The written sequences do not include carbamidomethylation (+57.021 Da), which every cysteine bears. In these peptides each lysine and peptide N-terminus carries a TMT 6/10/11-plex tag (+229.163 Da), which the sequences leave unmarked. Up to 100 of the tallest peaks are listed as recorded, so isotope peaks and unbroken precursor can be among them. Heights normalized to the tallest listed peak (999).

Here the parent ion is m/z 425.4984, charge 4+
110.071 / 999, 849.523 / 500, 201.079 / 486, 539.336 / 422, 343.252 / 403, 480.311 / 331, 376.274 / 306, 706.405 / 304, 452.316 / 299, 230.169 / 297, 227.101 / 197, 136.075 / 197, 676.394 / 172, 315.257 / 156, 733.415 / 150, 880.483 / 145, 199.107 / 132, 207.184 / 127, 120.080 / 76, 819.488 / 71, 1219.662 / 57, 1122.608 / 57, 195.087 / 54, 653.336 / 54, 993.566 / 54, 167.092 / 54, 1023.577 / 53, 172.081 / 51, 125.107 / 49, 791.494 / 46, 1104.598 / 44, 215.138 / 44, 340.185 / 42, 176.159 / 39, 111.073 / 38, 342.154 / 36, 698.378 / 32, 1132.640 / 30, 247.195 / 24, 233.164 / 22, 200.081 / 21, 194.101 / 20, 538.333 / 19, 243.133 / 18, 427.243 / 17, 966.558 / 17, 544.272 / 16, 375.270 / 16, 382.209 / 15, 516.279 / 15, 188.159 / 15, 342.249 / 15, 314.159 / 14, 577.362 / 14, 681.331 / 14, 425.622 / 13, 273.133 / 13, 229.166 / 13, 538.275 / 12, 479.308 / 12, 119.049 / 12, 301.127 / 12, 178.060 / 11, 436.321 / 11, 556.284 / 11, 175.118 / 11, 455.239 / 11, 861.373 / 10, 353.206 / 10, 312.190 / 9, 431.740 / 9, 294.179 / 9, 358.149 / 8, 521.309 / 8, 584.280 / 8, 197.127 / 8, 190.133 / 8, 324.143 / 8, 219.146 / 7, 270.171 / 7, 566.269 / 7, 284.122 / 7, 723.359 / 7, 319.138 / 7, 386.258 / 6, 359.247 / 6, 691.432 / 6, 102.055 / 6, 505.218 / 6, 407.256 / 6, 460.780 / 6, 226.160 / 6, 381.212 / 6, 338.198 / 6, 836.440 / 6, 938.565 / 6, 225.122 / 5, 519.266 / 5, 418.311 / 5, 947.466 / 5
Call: LHPEIFGHYK
Probability: 99%
Modifications: only the fixed ones
Molecular formula: C76[13C]8H125N17[15N]2O18
Monoisotopic mass: 1697.9659 Da
Share of listed intensity explained: 74%
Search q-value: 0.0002
Protein match: FERM, RhoGEF and pleckstrin domain-containing protein 2 (NEMVEDRAFT_v1g216385, A7SRN5)
Precursor neutral mass: 1697.964 Da
Order not shown by the fragments: none
Peak labels:
- 102.055: imm E
- 110.071: imm H
- 111.073: imm H M+1
- 120.080: imm F
- 136.075: imm Y
- 167.092: GH-CO internal
- 195.087: GH internal
- 199.107: PE-CO internal
- 215.138: EI-CO internal
- 225.122: EI-H2O internal
- 227.101: PE internal
- 230.169: cleaved tag
- 243.133: EI internal
- 270.171: y2^2
- 273.133: HY-CO internal
- 301.127: HY internal
- 315.257: a1
- 340.185: PEI internal
- 342.154: FGH internal
- 343.252: b1
- 358.149: GHY internal
- 359.247: y1-NH3
- 376.274: y1
- 452.316: a2
- 455.239: IFGH internal
- 480.311: b2
- 505.218: FGHY internal
- 539.336: y2
- 544.272: PEIFG internal
- 577.362: b3
- 676.394: y3
- 681.331: PEIFGH internal
- 706.405: b4
- 733.415: y4
- 791.494: a5
- 819.488: b5
- 880.483: y5
- 938.565: a6
- 966.558: b6
- 993.566: y6
- 1023.577: b7
- 1104.598: y7-H2O
- 1122.608: y7
- 1219.662: y8

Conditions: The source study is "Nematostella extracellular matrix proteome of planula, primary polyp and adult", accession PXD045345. Source species: Nematostella vectensis. Conditions of this sample: material: decellularized mesoglea (extracellular matrix). Proteins were digested with trypsin. These spectra were measured on Q Exactive.